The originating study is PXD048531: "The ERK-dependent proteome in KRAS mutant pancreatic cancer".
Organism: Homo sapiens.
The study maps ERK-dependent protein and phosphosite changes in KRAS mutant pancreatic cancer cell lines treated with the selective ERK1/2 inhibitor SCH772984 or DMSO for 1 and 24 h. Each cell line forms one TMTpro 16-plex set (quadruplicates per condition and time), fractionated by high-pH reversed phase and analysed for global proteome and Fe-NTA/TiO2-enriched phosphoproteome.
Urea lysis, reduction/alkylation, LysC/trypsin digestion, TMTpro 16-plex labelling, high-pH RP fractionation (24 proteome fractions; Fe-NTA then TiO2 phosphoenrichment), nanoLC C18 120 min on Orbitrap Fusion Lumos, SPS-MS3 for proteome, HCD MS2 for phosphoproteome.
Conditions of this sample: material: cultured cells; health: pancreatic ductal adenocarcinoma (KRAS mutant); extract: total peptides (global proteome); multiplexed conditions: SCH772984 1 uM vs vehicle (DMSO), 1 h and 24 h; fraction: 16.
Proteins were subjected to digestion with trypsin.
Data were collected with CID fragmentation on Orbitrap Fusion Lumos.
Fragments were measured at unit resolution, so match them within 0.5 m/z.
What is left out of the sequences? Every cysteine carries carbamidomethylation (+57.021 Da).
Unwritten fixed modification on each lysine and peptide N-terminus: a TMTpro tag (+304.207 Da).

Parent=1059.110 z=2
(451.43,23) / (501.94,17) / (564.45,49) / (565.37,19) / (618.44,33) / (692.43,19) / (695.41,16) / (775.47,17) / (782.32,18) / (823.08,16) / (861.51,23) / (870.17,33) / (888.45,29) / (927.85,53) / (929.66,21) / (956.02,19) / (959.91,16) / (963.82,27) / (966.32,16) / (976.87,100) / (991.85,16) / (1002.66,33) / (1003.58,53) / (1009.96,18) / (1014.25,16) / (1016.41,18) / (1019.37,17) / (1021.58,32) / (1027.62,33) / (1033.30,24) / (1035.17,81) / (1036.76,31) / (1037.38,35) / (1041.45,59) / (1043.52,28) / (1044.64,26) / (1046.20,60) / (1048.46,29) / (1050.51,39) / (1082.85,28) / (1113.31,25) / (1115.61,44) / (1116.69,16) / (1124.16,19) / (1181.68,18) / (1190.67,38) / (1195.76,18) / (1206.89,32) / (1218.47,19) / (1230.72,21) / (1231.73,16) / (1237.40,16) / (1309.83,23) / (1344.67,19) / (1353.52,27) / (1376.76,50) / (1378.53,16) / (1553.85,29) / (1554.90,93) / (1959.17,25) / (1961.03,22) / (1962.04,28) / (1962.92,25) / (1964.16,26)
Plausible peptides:
#1 STAPLLDVFSSMLK [90%]
Matched intensity: 17%
Backbone bonds with an ion: 6 of 13
Taxon: Homo sapiens
Order not shown by the fragments: S1-L6, F9-S10, M12-L13
Peak annotations: 564.45 y2 or b3, 1115.61 y7, 1050.51 prec-H2O^2, 1002.66 b7, 1553.85 y11 or b12, 451.43 y1, 1230.72 y8, 782.32 y4, 1016.41 y6, 1231.73 y8 isotope, 695.41 y3, 1116.69 y7 isotope